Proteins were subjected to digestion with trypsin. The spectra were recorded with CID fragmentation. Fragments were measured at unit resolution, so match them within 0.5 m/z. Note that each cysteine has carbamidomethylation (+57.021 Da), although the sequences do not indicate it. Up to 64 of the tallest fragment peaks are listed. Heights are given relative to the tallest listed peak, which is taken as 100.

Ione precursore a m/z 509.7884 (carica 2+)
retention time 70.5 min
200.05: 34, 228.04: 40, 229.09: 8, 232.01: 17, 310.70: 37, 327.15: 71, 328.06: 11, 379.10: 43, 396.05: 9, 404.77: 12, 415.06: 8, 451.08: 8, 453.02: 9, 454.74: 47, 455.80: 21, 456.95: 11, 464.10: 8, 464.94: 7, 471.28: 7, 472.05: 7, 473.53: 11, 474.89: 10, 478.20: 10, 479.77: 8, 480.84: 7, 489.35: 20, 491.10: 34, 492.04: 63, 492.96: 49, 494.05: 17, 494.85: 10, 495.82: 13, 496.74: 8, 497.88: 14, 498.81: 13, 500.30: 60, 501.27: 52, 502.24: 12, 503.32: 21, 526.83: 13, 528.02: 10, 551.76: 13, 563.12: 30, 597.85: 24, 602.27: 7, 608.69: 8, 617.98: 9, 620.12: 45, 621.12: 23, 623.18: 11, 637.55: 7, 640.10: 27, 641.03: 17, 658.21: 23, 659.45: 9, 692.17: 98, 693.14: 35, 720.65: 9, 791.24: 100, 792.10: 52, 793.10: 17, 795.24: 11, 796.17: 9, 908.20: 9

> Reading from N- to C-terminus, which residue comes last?
Arginine, written R.

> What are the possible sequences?
NLVEALFGR - almost certain

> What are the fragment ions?
y2 = 232.01 | y3 = 379.10 | y4 = 492.04 | y5 = 563.12 | y6 = 692.17 | y7 = 791.24 | y7 2+ = 396.05 | b2 = 228.04 | b3 = 327.15 | b6 = 640.10 | b6-NH3 = 623.18 | a2 = 200.05 | p-H2O 2+ = 500.30 | y6 isotope = 693.14 | y7 isotope = 792.10

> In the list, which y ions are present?
y2, y3, y4, y5, y6 and y7.